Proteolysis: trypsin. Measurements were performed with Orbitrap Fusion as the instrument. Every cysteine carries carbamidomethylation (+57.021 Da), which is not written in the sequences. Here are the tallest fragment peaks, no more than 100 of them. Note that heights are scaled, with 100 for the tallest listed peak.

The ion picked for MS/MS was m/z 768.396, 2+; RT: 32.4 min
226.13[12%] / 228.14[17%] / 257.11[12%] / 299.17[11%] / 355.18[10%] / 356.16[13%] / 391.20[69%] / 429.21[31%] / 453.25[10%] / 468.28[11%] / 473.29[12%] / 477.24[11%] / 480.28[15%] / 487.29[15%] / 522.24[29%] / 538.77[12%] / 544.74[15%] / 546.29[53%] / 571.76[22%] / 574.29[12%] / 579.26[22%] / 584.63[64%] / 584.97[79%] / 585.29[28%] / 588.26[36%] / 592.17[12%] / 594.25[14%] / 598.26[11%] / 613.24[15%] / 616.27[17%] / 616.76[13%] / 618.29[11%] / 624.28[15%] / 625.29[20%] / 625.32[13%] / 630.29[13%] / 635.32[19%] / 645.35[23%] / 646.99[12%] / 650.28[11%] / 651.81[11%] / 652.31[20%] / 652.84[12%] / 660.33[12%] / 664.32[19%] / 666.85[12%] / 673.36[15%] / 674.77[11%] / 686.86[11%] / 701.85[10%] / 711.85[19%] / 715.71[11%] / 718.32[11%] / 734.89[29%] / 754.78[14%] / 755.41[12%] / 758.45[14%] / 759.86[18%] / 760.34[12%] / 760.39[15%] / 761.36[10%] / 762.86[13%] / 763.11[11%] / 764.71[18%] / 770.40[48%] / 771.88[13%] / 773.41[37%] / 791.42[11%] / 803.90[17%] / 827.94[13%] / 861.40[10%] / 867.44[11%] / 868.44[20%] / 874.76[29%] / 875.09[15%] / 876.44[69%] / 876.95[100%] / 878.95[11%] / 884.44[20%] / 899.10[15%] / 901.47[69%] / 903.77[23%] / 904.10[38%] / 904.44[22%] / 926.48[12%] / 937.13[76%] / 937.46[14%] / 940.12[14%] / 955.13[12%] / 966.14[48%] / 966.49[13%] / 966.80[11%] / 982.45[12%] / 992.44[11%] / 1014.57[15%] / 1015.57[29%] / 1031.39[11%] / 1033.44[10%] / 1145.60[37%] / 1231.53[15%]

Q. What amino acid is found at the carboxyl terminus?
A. Lysine, symbol K.

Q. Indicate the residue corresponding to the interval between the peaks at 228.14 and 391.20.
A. With a residue mass of 163.06, tyrosine (Y) matches the gap of 163.06.

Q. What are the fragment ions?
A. 546.29 y5; 645.35 y6; 773.41 y7; 901.47 y8; 1014.57 y9; 1145.60 y10; 711.85 y12^2; 228.14 b2; 391.20 b3; 522.24 b4; 635.32 b5; 755.41 y7-H2O; 884.44 y8-NH3; 618.29 b5-NH3

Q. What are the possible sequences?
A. LNYMIQQVGDINK, 0.99

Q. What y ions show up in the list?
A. y5, y6, y7, y8, y9, y10 and y12.

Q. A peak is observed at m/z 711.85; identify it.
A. mz=711.85; ion=y12^2; description=the last 12 residues (NYMIQQVGDINK), charge 2+